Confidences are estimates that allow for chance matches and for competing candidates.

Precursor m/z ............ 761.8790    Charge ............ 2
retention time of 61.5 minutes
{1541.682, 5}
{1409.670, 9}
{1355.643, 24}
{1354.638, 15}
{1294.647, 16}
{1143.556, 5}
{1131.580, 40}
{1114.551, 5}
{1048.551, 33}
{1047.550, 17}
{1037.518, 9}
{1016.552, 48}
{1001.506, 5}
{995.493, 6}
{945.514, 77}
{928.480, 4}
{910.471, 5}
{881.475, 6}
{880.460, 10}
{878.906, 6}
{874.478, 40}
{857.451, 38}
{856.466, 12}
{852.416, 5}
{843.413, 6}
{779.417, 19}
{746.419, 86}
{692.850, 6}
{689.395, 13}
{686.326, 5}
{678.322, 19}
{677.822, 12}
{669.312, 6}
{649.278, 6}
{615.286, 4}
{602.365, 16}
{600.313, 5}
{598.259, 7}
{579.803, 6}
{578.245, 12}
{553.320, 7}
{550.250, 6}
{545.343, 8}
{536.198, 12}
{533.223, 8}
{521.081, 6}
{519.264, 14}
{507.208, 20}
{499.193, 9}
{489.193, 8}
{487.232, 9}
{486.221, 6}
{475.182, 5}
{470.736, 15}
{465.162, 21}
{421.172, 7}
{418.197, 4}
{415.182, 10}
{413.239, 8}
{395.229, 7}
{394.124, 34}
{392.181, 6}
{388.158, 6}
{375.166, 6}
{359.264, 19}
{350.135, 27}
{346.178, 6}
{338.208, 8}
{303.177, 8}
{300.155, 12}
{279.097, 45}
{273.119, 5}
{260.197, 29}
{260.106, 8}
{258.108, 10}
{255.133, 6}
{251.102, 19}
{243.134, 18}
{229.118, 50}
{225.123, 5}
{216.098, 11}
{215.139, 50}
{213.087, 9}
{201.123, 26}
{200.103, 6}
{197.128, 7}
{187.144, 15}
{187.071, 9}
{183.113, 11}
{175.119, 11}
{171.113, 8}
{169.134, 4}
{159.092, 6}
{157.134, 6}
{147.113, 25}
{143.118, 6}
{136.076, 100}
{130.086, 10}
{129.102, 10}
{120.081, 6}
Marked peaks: y1 = 147.113, y2 = 260.197, y3 = 359.264, y4 = 545.343, y5 = 602.365, y6 = 689.395, y7 = 746.419, y8 = 874.478, y9 = 945.514, y10 = 1016.552, y11 = 1131.580, y12 = 1294.647, y13 = 1409.670, b2 = 229.118, b3 = 392.181, b4 = 507.208, b5 = 578.245, b6 = 649.278, y1-H2O = 129.102, y1-NH3 = 130.086, y8-H2O = 856.466, y8-NH3 = 857.451, y9-NH3 = 928.480, y11-NH3 = 1114.551, b4-H2O = 489.193, a2 = 201.123, a5 = 550.250, internal DA = 187.071, internal AQ = 200.103, internal DY-CO = 251.102, internal DAA = 258.108, internal QGS = 273.119, internal DY = 279.097, internal YDA = 350.135, internal GSGW = 388.158, internal DYD = 394.124, internal YDAA = 421.172, internal DYDA = 465.162, immonium Y = 136.076, immonium W = 159.092
Matches:
#1 LDYDAAQGSGWVLK [very high]
Modified residues: none
Molecular formula: C69H103N17O22
Error: -1.9 ppm
Matched intensity: 61%
Observed mass: 1521.743 Da
Residues whose order the peaks leave open: none
Further peaks fit a co-eluting peptide: EIIGLSQGEPDFDTPEHIQR (3+), giving y1 = 175.119, b2 = 243.134, y2 = 303.177, b4 = 413.239, y4 = 553.320, y6 = 779.417, y7 = 880.460, y8 = 995.493, y11 = 1354.638

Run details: The biological source of the sample is Paracoccus denitrificans SD1. Recorded for this sample: material: cells. The peptides come from proteins digested with trypsin. The fragmentation method was HCD, and the measurements were made on Orbitrap Exploris 480.